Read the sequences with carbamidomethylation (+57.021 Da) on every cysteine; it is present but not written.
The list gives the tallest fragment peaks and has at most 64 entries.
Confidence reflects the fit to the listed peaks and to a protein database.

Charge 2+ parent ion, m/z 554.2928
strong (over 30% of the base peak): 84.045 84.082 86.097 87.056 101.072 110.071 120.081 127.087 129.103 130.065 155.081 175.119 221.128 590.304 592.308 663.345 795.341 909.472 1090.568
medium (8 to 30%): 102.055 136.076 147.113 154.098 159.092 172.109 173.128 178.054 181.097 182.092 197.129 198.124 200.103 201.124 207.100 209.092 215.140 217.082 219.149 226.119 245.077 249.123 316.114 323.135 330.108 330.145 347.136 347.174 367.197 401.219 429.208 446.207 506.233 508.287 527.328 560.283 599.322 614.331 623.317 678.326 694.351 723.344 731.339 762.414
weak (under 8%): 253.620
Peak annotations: -
Proposed peptide: unidentified
Observed mass: 1106.571 Da

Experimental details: Sample source (organism): Pseudomonas aeruginosa BWHPSA046. The sample was digested using trypsin. Measured on Q Exactive Plus. Peaks come from MaxQuant's processed lists, in which most multiply charged fragments are given as 1+.